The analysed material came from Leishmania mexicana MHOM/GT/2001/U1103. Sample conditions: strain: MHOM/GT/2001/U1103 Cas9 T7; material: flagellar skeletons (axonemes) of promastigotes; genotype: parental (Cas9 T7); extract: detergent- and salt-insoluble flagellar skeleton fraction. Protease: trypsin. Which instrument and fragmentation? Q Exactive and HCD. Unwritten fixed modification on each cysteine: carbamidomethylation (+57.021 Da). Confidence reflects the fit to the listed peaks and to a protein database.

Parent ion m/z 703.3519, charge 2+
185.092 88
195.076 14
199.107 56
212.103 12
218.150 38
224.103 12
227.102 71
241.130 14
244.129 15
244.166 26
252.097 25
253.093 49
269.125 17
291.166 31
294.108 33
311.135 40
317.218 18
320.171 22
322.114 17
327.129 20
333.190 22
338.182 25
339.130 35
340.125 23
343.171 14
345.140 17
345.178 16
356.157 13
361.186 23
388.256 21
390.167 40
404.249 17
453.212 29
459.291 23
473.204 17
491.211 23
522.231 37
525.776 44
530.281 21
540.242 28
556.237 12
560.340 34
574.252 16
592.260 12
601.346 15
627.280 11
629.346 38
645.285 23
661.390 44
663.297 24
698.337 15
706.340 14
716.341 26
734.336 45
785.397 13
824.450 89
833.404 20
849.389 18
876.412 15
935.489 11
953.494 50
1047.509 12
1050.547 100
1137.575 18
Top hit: GNPSPEYTTAAVAK
Confidence in the match: 99%
Modifications: none
Monoisotopic mass: 1404.6885 Da
Precursor mass error: +0.5 ppm
Backbone bonds with an ion: 10 of 13
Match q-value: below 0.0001
Taxon: Leishmania mexicana
Measured neutral mass: 1404.689 Da
Order not fixed by the main ion series: G1-P3, A13-K14
Matched peaks:
- 218.15: y2
- 241.13: a3
- 244.13: int TAA
- 252.10: b3-NH3
- 269.13: b3
- 317.22: y3
- 339.13: b4-NH3
- 345.18: int TTAA
- 356.16: b4
- 388.26: y4
- 390.17: int PEY
- 453.21: b5
- 459.29: y5
- 491.21: int PEYT
- 525.78: y10^2+
- 560.34: y6
- 574.25: int PSPEY
- 592.26: int PEYTT
- 661.39: y7
- 663.30: int PEYTTA
- 824.45: y8
- 935.49: y9-H2O
- 953.49: y9
- 1050.55: y10
- 1137.58: y11